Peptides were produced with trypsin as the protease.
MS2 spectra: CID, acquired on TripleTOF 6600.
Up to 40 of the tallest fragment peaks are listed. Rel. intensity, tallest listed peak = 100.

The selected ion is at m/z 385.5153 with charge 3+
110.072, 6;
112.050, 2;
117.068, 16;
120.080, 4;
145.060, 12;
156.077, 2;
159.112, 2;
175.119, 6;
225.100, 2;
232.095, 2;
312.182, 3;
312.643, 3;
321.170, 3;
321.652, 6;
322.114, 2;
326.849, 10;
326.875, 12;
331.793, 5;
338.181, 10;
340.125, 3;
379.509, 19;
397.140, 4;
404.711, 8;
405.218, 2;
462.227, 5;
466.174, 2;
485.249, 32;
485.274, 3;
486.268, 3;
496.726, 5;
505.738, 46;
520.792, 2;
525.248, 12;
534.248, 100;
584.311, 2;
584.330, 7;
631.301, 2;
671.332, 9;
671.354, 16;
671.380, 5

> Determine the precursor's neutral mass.
1153.524 Da [(m/z − 1.00728) × 3].

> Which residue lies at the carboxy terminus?
It is arginine (R).

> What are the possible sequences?
1. SGSDHSVFYR: almost certain

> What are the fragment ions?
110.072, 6 immonium H;
112.050, 2 unassigned;
117.068, 16 a2;
120.080, 4 immonium F;
145.060, 12 b2;
156.077, 2 unassigned;
159.112, 2 unassigned;
175.119, 6 y1;
225.100, 2 int(HS);
232.095, 2 b3;
312.182, 3 unassigned;
312.643, 3 unassigned;
321.170, 3 unassigned;
321.652, 6 unassigned;
322.114, 2 int(SDH-H2O);
326.849, 10 unassigned;
326.875, 12 unassigned;
331.793, 5 unassigned;
338.181, 10 y2;
340.125, 3 int(SDH);
379.509, 19 precursor-H2O³⁺;
397.140, 4 int(GSDH);
404.711, 8 y6²⁺;
405.218, 2 y6²⁺ isotope;
462.227, 5 y7²⁺;
466.174, 2 b5-H2O;
485.249, 32 y3;
485.274, 3 unassigned;
486.268, 3 unassigned;
496.726, 5 y8-H2O²⁺;
505.738, 46 y8²⁺;
520.792, 2 unassigned;
525.248, 12 y9-H2O²⁺;
534.248, 100 y9²⁺;
584.311, 2 y4;
584.330, 7 unassigned;
631.301, 2 unassigned;
671.332, 9 unassigned;
671.354, 16 y5;
671.380, 5 unassigned

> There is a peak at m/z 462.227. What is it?
That peak, m/z 462.227, is y7²⁺: the last 7 residues (DHSVFYR), charge 2+.